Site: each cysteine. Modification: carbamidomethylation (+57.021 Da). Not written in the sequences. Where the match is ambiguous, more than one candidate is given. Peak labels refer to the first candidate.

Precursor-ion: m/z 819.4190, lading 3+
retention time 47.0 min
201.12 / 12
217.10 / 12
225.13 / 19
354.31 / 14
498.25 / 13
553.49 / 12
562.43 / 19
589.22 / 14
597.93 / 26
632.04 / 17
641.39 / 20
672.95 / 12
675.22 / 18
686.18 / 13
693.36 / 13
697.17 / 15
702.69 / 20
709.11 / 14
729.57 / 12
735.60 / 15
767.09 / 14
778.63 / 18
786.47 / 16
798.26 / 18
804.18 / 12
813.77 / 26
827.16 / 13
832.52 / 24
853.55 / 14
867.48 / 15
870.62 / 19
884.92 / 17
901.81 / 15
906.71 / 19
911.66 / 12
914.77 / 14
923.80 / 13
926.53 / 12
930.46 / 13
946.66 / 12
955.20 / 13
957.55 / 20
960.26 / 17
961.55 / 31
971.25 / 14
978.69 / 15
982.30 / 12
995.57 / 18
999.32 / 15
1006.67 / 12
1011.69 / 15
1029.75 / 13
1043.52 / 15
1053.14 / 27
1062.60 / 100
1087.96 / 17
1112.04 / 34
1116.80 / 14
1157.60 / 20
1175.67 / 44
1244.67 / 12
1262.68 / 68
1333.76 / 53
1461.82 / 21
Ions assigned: y2-H2O (217.10); b2 (225.13); b3 (354.31); b9++ (498.25); b10++ (562.43); b11++ (597.93); y11++ (632.04); b12++ (641.39); y14-H2O++ (786.47); b15-H2O++ (804.18); precursor-H2O+++ (813.77); y7 (832.52); b8 (867.48); b17++ (955.20); y8 (961.55); b9 (995.57); b18++ (1011.69); b19-H2O++ (1053.14); y9 (1062.60); b20++ (1112.04); y20++ (1116.80); y10 (1175.67); y11-H2O (1244.67); y11 (1262.68); y12 (1333.76); y13 (1461.82)
Candidates, best first: {"SHENKTVAQQASLTEQRLTVES": "confident, 99%"}
Mass error: +2.0 ppm; Share of listed intensity explained: 55%; Cleavages seen: 13 of 21; Neutral mass: 2455.235 Da; Stretches of unproven order: S1-H2, N4-A8, Q16-R17, T19-V20, E21-S22

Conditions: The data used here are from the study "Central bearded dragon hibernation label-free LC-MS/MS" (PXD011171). Species sampled: Pogona vitticeps. The digest was prepared with trypsin. Recorded on Orbitrap Fusion Lumos. Fragment masses are of low resolution, good to about 0.5 m/z.